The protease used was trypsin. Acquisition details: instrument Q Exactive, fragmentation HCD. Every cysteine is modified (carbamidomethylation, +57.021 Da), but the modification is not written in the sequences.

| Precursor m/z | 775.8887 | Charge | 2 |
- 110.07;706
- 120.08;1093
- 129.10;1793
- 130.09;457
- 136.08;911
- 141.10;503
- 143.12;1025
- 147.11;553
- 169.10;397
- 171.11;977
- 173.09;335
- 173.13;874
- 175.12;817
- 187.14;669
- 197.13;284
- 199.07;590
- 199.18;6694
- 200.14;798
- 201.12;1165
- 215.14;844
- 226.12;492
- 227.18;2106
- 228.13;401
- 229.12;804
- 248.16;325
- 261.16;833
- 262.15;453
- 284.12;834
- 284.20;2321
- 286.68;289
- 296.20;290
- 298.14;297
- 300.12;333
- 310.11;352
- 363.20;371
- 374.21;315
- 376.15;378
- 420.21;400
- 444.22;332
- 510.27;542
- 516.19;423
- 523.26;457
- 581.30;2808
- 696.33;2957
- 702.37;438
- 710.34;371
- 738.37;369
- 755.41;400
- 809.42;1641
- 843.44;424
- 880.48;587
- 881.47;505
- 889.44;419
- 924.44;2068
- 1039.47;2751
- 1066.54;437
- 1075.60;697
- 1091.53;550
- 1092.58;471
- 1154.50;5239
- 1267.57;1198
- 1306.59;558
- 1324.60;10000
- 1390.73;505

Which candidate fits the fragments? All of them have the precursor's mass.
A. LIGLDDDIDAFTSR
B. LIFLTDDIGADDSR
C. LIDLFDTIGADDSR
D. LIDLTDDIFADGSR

LIGLDDDIDAFTSR (A). Ion types: b and y; matched: 14 for A, 4 for B, 4 for C and 4 for D.

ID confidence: confident, 99%
Peak identities: immonium F 120.08, internal IG-CO 143.12, internal IG 171.11, y1 175.12, a2 199.18, internal LD-CO 201.12, b2 227.18, internal LD 229.12, y2 262.15, b3 284.20, y3 363.20, y4 510.27, y5 581.30, y6 696.33, y13-H2O 2+ 710.34, y7 809.42, y8 924.44, y9 1039.47, y10 1154.50, y11 1267.57, y12-H2O 1306.59, y12 1324.60